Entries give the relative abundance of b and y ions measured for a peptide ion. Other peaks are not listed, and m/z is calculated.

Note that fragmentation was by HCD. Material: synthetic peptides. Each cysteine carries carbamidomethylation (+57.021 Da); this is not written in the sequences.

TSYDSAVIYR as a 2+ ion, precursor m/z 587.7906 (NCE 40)
175.119 100 y1+
189.087 36 b2+
338.182 25 y2+
451.266 29 y3+
550.335 30 y4+
621.372 22 y5+
708.404 79 y6+
823.431 73 y7+
986.494 45 y8+
1073.526 10 y9+

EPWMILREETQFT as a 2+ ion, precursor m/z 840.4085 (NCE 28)
120.066 23 y1+
227.103 8 b2+
267.134 100 y2+
413.182 13 b3+
528.271 20 b8++
544.222 16 b4+
634.321 17 y10++
643.316 6 b10++
910.427 37 y7+
926.492 14 b7+
1023.511 79 y8+
1055.534 15 b8+
1136.595 64 y9+
1184.577 24 b9+
1267.635 81 y10+
1285.625 14 b10+
1413.683 40 b11+
1453.714 29 y11+

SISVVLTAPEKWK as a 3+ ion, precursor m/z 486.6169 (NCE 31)
147.113 35 y1+
201.123 68 b2+
288.155 7 b3+
333.192 11 y2+
344.195 19 y5++
379.713 8 y6++
430.237 7 y7++
461.287 12 y3+
486.779 100 y8++
536.313 44 y9++
585.848 7 y10++
590.330 7 y4+
629.364 60 y11++
687.382 73 y5+
758.420 46 y6+
859.467 89 y7+
972.551 52 y8+
1071.620 24 y9+

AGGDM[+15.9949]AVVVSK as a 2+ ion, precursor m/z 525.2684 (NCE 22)
129.066 15 b2+
147.113 17 y1+
186.087 11 b3+
234.145 100 y2+
301.114 31 b4+
333.213 70 y3+
375.215 14 y7++
432.282 77 y4+
432.728 18 y8++
448.150 18 b5+
461.239 87 y9++
489.750 97 y10++
519.187 14 b6+
531.350 34 y5+
602.387 44 y6+
618.255 43 b7+
717.324 37 b8+
749.423 37 y7+
816.392 45 b9+
864.450 11 y8+
903.424 8 b10+
921.471 19 y9+
978.492 9 y10+

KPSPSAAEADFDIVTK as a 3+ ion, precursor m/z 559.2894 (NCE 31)
147.113 25 y1+
157.097 2 b3++
226.155 11 b2+
248.160 28 y2+
284.658 2 b6++
313.187 6 b3+
320.177 11 b7++
347.229 29 y3+
361.708 7 y6++
384.698 12 b8++
419.221 3 y7++
420.217 5 b9++
454.740 3 y8++
460.313 20 y4+
497.272 12 b5+
568.309 84 b6+
575.340 44 y5+
608.778 3 b12++
639.346 100 b7+
722.408 54 y6+
768.389 76 b8+
837.435 70 y7+
839.426 13 b9+
908.472 52 y8+
954.453 12 b10+
1037.515 12 y9+
1216.548 3 b12+

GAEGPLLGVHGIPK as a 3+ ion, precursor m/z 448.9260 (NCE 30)
129.066 78 b2+
147.113 14 y1+
244.166 100 y2+
258.108 9 b3+
276.169 13 y5++
315.130 4 b4+
325.703 3 y6++
354.214 32 y7++
357.250 4 y3+
410.756 39 y8++
414.271 18 y4+
467.298 13 y9++
515.824 27 y10++
544.335 26 y11++
551.330 25 y5+
608.856 3 y12++
650.398 9 y6+
707.420 83 y7+
820.504 55 y8+
933.588 16 y9+
1030.641 2 y10+

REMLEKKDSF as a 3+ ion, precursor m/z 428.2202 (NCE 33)
166.086 100 y1+
286.151 41 b2+
417.191 50 b3+
458.258 14 b7++
496.240 17 y4+
515.771 9 b8++
530.276 28 b4+
624.335 16 y5+
659.318 21 b5+
753.378 8 y6+
787.413 10 b6+

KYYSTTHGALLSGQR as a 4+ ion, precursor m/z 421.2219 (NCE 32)
175.119 38 y1+
224.119 6 y4++
292.166 4 b2+
303.178 12 y2+
360.199 59 y3+
441.211 21 b7++
447.231 100 y4+
469.722 65 b8++
505.241 70 b9++
560.315 6 y5+
561.783 13 b10++
744.356 6 b6+
1009.474 6 b9+

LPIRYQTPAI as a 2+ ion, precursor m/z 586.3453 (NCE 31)
132.102 14 y1+
203.139 9 y2+
211.144 8 b2+
300.192 77 y3+
386.229 6 b6++
401.239 13 y4+
436.753 16 b7++
480.329 7 b4+
485.279 9 b8++
520.798 11 b9++
529.803 9 y9++
643.393 3 b5+
771.451 30 b6+
848.462 9 y7+
872.499 100 b7+
961.547 12 y8+
1040.589 28 b9+
1058.599 20 y9+

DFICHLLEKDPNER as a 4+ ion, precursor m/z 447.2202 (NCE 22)
175.119 1 y1+
258.132 3 y4++
263.103 11 b2+
304.162 1 y2+
315.646 1 y5++
334.173 1 y8+++
337.142 1 b5++
371.868 1 y9+++
376.187 1 b3+
379.693 2 y6++
393.684 1 b6++
417.554 4 y10+++
444.215 3 y7++
470.898 47 y11+++
500.757 5 y8++
508.593 100 y12+++
515.257 8 y4+
557.299 3 y9++
557.615 3 y13+++
625.828 8 y10++
630.284 2 y5+
636.308 1 b10++
673.276 1 b5+
705.843 4 y11++
758.379 1 y6+
762.385 1 y12++
786.360 1 b6+
887.422 1 y7+
1000.506 1 y8+

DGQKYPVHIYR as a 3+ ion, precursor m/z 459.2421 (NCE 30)
173.056 13 b2+
175.119 16 y1+
294.666 77 y4++
296.640 3 b5++
301.114 10 b3+
338.182 33 y2+
344.200 4 y5++
345.166 4 b6++
392.727 55 y6++
429.209 11 b4+
451.266 87 y3+
463.230 6 b8++
474.259 45 y7++
519.772 1 b9++
538.306 18 y8++
588.325 100 y4+
592.273 45 b5+
630.846 2 y10++
687.394 18 y5+
689.325 6 b6+
784.446 55 y6+
788.394 22 b7+
947.510 11 y7+